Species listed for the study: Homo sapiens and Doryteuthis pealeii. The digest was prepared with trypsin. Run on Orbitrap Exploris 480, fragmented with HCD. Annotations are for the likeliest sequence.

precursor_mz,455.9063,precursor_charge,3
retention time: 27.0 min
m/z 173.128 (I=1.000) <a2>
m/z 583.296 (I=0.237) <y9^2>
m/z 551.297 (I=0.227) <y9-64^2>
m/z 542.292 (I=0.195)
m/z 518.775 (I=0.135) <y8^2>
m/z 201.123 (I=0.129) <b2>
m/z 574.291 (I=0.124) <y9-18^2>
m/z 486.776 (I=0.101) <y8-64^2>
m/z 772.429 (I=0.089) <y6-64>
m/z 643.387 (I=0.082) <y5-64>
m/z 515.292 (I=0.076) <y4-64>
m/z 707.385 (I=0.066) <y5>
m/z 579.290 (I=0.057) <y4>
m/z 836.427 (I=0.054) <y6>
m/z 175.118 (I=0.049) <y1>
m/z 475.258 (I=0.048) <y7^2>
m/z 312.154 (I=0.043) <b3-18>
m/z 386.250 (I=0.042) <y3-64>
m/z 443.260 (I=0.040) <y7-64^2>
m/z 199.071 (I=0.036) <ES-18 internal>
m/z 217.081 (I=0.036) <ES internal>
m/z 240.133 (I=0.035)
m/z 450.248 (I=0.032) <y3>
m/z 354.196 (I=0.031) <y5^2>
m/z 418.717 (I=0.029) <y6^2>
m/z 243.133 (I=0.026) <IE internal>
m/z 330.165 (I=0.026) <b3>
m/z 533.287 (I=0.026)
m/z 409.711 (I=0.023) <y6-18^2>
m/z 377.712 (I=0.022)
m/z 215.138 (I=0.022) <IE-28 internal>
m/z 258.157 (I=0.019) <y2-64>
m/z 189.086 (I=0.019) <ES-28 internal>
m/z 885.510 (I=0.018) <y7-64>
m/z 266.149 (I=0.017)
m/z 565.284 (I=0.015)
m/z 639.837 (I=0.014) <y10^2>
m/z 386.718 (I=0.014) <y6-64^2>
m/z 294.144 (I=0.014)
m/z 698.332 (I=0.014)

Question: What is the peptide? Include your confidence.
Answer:
1. SIESLEKEKM[Oxidation]R (very strong)

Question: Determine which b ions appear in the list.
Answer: b2 and b3.

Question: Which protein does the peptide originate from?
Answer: 60 kDa neurofilament protein (Q01240, Doryteuthis pealeii), residues 219 to 229; it is shared, with other genes numbering 2.